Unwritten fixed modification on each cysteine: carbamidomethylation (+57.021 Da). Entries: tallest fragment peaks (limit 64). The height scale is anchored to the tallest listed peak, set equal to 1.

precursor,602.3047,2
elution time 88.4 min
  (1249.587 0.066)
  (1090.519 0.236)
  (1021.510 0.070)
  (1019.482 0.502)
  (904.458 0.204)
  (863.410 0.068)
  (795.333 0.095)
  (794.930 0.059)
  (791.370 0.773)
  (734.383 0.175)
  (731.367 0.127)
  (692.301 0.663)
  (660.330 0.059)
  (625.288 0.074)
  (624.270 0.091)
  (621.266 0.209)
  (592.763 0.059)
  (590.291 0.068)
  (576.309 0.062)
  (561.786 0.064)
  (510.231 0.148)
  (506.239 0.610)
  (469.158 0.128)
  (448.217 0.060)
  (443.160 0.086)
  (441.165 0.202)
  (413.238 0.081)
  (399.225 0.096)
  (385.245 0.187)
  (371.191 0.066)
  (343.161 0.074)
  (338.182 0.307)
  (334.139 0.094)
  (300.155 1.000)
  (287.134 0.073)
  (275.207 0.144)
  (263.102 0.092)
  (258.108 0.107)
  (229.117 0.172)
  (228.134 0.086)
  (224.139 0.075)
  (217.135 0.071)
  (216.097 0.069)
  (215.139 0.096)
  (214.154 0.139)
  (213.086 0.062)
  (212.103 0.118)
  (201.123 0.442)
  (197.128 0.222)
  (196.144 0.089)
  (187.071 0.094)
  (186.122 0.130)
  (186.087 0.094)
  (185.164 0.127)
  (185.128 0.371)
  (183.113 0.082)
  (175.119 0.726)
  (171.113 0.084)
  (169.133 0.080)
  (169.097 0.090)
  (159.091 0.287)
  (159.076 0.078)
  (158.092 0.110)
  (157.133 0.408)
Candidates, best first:
* IADIVADAMER (99%)
Error: -1.4 ppm | Bond coverage: 8 of 10 | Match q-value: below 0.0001 | Taxon: Ruegeria pomeroyi | Measured neutral mass: 1202.595 Da
Assigned peaks: 157.133 -> a2, 158.092 -> y1-NH3, 159.076 -> int(AD-CO), 171.113 -> int(VA), 175.119 -> y1, 185.128 -> b2, 187.071 -> int(AD), 201.123 -> int(DI-CO), 229.117 -> int(DI), 258.108 -> int(ADA), 287.134 -> y2-NH3, 300.155 -> b3, 385.245 -> a4, 399.225 -> int(ADIV), 413.238 -> b4, 506.239 -> y4, 621.266 -> y5, 692.301 -> y6, 791.370 -> y7, 904.458 -> y8, 1019.482 -> y9, 1090.519 -> y10

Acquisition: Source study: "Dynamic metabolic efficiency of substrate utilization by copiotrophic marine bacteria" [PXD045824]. Species in the dataset: Alteromonas macleodii and Ruegeria pomeroyi DSS-3. Conditions of this sample: strain: DSS-3; material: cells; medium: acetate. Digestion protease: trypsin. Which instrument? Orbitrap Fusion.